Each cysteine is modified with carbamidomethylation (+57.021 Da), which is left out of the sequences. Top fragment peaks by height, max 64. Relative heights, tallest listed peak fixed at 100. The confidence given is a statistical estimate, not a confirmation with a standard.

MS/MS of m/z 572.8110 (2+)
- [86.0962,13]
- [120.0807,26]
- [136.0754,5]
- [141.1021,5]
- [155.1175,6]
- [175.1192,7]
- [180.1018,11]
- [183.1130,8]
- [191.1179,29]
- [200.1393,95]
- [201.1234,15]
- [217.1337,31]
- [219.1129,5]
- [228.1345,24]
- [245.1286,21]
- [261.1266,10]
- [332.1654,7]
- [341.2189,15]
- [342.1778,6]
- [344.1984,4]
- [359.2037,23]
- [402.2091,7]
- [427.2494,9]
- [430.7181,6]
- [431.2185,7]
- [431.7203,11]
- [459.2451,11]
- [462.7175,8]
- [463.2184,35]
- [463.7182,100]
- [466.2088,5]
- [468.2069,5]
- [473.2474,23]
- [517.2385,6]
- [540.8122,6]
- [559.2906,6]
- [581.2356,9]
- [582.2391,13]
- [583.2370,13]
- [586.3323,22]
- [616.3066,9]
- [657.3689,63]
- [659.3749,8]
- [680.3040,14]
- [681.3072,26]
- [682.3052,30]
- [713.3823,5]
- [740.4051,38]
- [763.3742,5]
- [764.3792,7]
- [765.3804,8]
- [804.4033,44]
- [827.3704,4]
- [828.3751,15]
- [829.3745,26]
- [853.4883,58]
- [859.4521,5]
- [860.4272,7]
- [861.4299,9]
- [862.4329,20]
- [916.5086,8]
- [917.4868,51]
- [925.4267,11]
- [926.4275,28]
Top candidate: NILM(+15.99)ALNPSR (prob. 99%)
Modifications: oxidation on M4
Molecular formula: C48H85N15O15S
Calculated monoisotopic mass: 1143.6070 Da
Precursor mass error: +0.4 ppm
Share of listed intensity explained: 45%
Bonds covered: 7 of 9
From protein: Prohibitin (KIW84_056413, A0A9D4X0K8)
Position in protein: 270-279
Species: Pisum sativum
Neutral mass: 1143.607 Da
Residues whose order the peaks leave open: N1-I2, P8-S9
Fragment ions:
- [86.0962,13] <immonium L/I>
- [120.0807,26] <n/a>
- [136.0754,5] <n/a>
- [141.1021,5] <n/a>
- [155.1175,6] <n/a>
- [175.1192,7] <y1>
- [180.1018,11] <n/a>
- [183.1130,8] <n/a>
- [191.1179,29] <n/a>
- [200.1393,95] <a2>
- [201.1234,15] <n/a>
- [217.1337,31] <n/a>
- [219.1129,5] <n/a>
- [228.1345,24] <b2>
- [245.1286,21] <n/a>
- [261.1266,10] <n/a>
- [332.1654,7] <int. LM(+15.99)A>
- [341.2189,15] <b3>
- [342.1778,6] <y3-NH3>
- [344.1984,4] <n/a>
- [359.2037,23] <y3>
- [402.2091,7] <n/a>
- [427.2494,9] <y8-CH4SO^2>
- [430.7181,6] <n/a>
- [431.2185,7] <n/a>
- [431.7203,11] <n/a>
- [459.2451,11] <y8^2>
- [462.7175,8] <n/a>
- [463.2184,35] <n/a>
- [463.7182,100] <n/a>
- [466.2088,5] <n/a>
- [468.2069,5] <n/a>
- [473.2474,23] <y4>
- [517.2385,6] <n/a>
- [540.8122,6] <p-CH4SO^2>
- [559.2906,6] <b5>
- [581.2356,9] <n/a>
- [582.2391,13] <n/a>
- [583.2370,13] <n/a>
- [586.3323,22] <y5>
- [616.3066,9] <n/a>
- [657.3689,63] <y6>
- [659.3749,8] <n/a>
- [680.3040,14] <n/a>
- [681.3072,26] <n/a>
- [682.3052,30] <n/a>
- [713.3823,5] <n/a>
- [740.4051,38] <y7-CH4SO>
- [763.3742,5] <n/a>
- [764.3792,7] <n/a>
- [765.3804,8] <n/a>
- [804.4033,44] <y7>
- [827.3704,4] <n/a>
- [828.3751,15] <n/a>
- [829.3745,26] <n/a>
- [853.4883,58] <y8-CH4SO>
- [859.4521,5] <n/a>
- [860.4272,7] <n/a>
- [861.4299,9] <n/a>
- [862.4329,20] <n/a>
- [916.5086,8] <n/a>
- [917.4868,51] <y8>
- [925.4267,11] <n/a>
- [926.4275,28] <n/a>
Probably co-isolated: AFPFVDM(+15.99)SGR, 2+, precursor 571.77. Ions: b2 219.1129, y4 466.2088, y5 581.2356, y6 680.3040, y7 827.3704

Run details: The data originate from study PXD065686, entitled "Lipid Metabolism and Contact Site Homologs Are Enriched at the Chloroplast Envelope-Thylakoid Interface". The sample is from Lathyrus oleraceus. The sample: material: chloroplast membrane fraction; extract: sucrose gradient membrane fraction, in-gel tryptic digest. The digestion used trypsin. The data come from Orbitrap Eclipse.